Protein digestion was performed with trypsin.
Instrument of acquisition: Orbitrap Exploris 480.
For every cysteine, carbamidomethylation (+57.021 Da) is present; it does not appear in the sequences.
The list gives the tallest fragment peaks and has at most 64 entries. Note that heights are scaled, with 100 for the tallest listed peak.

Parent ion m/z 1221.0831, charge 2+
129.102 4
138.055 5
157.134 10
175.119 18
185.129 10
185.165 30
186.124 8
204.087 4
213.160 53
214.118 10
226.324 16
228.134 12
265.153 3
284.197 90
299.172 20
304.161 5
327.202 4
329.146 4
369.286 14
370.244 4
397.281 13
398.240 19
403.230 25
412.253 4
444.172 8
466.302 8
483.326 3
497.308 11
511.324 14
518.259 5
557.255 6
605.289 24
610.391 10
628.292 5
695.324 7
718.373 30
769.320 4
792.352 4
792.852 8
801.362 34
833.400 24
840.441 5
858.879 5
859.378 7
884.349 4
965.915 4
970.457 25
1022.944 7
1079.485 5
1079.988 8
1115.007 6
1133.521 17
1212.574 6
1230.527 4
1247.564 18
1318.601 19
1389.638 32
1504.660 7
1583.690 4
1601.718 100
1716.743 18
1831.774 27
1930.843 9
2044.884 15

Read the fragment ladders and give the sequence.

A precursor at m/z 1221.0831 with charge 2+ means a neutral mass of 2440.152 Da.

Reading the y ions from the C-terminus, with water plus a proton (19.018) as the start:
y1 175.119: +156.101 = R
y2 304.161: +129.042 = E
y3 403.230: +99.069 = V
y4 518.259: +115.029 = D
y5 605.289: +87.030 = S
y6 718.373: +113.084 = L/I
y7 833.400: +115.027 = D
y8 970.457: +137.057 = H
y9 1133.521: +163.064 = Y
y10 1247.564: +114.043 = N
y11 1318.601: +71.037 = A
y12 1389.638: +71.037 = A
y13 1504.660: +115.022 = D
y14 1601.718: +97.058 = P
y15 1716.743: +115.025 = D
y16 1831.774: +115.031 = D
y17 1930.843: +99.069 = V
y18 2044.884: +114.041 = N
Delta (MH+ - last y): 396.27 = a stretch that the mass alone does not identify

b ladder, read from the N-terminal end, beginning with a proton (1.007):
b2 213.160: +212.153 = possibly L/I + V
b3 284.197: +71.037 = A
b4 397.281: +113.084 = L/I
b5 511.324: +114.043 = N
b6 610.391: +99.067 = V
b8 840.441: +230.050 = maybe D + D

What the steps support is <212.153>ALNVDDPDAANYHDLSDVER; they leave the rest open. I and L are not distinguished.

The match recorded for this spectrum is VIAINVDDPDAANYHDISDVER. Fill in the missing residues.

The gap of 212.153 is VI, calculated 212.152.
Its calculated mass is 2440.151 Da, and the precursor gives 2440.152.

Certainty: 0.99
Fragment matches: y14+ at 1601.72; b3+ at 284.20; b2+ at 213.16; y14++ at 801.36; y12+ at 1389.64; y6+ at 718.37; a2+ at 185.17; y16+ at 1831.77; y3+ at 403.23; y8+ at 970.46; y7+ at 833.40; y5+ at 605.29; AIN internal at 299.17; AINV internal at 398.24; y11+ at 1318.60; y10+ at 1247.56; y15+ at 1716.74; y1+ at 175.12; y9+ at 1133.52; y18+ at 2044.88; b5+ at 511.32; a4+ at 369.29; b4+ at 397.28; IN internal at 228.13; IA-CO internal at 157.13; IA internal at 185.13; NV internal at 214.12; b6+ at 610.39; y17+ at 1930.84; y14-NH3++ at 792.85; NV-CO internal at 186.12; NVDD internal at 444.17; y19++ 13C at 1079.99; y12++ at 695.32; y15++ 13C at 859.38; y18++ at 1022.94; y13+ at 1504.66; p-NH3++ at 1212.57; y20++ at 1115.01; y15++ at 858.88; y2+ at 304.16; b8+ at 840.44; y19++ at 1079.49; y4+ at 518.26; INV internal at 327.20; NVD internal at 329.15; y17++ at 965.92; y10-NH3+ at 1230.53; y14-H2O++ at 792.35; IAIN internal at 412.25; a5+ at 483.33